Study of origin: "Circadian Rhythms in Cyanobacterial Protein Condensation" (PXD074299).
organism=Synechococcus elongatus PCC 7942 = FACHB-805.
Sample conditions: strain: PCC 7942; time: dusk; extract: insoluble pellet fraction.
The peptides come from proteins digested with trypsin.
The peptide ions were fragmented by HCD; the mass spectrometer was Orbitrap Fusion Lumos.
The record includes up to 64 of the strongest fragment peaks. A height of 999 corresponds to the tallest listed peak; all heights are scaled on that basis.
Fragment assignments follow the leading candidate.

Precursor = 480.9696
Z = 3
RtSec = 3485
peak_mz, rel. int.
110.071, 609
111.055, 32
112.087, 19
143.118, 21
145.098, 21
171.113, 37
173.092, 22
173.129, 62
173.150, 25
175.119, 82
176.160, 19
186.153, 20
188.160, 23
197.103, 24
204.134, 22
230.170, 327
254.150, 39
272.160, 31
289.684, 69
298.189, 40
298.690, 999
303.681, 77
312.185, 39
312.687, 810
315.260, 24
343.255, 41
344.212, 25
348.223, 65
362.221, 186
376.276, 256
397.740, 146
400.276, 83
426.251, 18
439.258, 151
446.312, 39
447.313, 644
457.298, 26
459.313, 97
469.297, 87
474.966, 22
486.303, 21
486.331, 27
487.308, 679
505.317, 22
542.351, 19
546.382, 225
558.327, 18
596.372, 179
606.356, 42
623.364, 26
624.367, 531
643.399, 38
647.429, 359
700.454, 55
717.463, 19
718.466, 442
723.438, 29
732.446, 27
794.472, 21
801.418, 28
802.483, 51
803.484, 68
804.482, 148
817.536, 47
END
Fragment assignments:
m/z 376.276: y_1
m/z 447.313: y_2
m/z 546.382: y_3
m/z 647.429: y_4
m/z 718.466: y_5
m/z 817.536: y_6
m/z 343.255: b_1
m/z 400.276: b_2
m/z 487.308: b_3
m/z 624.367: b_4
m/z 312.687: b_4^2+
m/z 723.438: b_5
m/z 362.221: b_5^2+
m/z 794.472: b_6
m/z 397.740: b_6^2+
m/z 700.454: y_5-18
m/z 469.297: b_3-18
m/z 606.356: b_4-18
m/z 303.681: b_4-18^2+
m/z 439.258: b_7-18^2+
m/z 315.260: a_1
m/z 459.313: a_3
m/z 596.372: a_4
m/z 474.966: parent-18^3+
m/z 143.118: VA-28 internal
m/z 145.098: AT-28 internal
m/z 171.113: VA internal
m/z 173.092: AT internal
m/z 254.150: VAT-18 internal
m/z 272.160: VAT internal
m/z 110.071: immonium H
m/z 230.170: tag ion
Putative peptide: (tmt)-IGSHVATVAK(tmt)
ID confidence: 0.99
Mods: a TMT 6/10/11-plex tag on the N-terminus and a TMT 6/10/11-plex tag on K10
Calculated monoisotopic mass: 1439.8866 Da
Error: +0.3 ppm
Matched intensity: 75%
Bond coverage: 9 of 9
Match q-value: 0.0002
Organism: Synechococcus elongatus
Measured neutral mass: 1439.887 Da